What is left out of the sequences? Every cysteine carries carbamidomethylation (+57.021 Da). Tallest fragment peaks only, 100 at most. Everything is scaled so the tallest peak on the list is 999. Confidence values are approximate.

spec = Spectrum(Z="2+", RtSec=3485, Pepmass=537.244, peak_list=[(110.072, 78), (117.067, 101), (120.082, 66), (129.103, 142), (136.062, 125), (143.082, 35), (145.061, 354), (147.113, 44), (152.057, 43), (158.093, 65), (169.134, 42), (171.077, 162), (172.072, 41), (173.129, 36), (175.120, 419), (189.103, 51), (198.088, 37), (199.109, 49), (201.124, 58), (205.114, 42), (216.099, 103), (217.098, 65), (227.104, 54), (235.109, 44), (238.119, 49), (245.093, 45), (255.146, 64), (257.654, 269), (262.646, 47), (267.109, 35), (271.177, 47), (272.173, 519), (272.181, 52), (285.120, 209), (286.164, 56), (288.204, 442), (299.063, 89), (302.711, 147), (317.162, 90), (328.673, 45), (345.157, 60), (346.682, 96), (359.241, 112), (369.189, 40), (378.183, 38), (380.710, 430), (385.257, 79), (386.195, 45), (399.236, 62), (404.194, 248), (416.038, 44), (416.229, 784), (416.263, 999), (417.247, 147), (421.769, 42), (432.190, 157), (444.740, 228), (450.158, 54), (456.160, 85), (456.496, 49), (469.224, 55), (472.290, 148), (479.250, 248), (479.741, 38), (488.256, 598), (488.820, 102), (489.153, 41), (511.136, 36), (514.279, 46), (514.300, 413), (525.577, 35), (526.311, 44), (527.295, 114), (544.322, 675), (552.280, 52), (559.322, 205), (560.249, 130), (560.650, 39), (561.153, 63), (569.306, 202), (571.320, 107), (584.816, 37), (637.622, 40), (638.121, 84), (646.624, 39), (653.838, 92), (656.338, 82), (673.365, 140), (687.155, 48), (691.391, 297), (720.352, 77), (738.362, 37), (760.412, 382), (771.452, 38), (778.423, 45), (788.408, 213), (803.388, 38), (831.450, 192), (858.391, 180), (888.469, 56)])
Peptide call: SGAS[+79.9663]FQGALR - secure
Modifications: phosphorylation on S4; Formula: C42H69N14O17P; Calculated monoisotopic mass: 1072.4703 Da; Cleavages seen: 8 of 9; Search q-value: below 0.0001; Observed mass: 1072.473 Da
Annotation: y4 = 416.263, y8-98^2 = 416.229, y5 = 544.322, prec-98^2 = 488.256, y2 = 288.204, y7-98^2 = 380.710, y1 = 175.120, y7-98 = 760.412, b2 = 145.061, y6 = 691.391, int FQGA = 404.194, y9-98^2 = 444.740, b4-98 = 285.120, y8-98 = 831.450, y7 = 858.391, b5-98 = 432.190, b6-98 = 560.249, y5-17 = 527.295, y3 = 359.241, b3 = 216.099, a2 = 117.067, imm F = 120.082, y1-17 = 158.093, y4-17 = 399.236, y9-98 = 888.469, y2-17 = 271.177, b3-18 = 198.088

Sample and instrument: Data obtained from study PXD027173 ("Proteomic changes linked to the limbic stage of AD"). The sample originates from Homo sapiens. Experimental condition: material: brain tissue, perirhinal cortex; clinical group: Alzheimer's disease (Braak stage III-IV); extract: Fe(III)-IMAC phosphopeptide enrichment. The peptides result from digestion with trypsin. How were the spectra acquired? On Q Exactive HF, using HCD.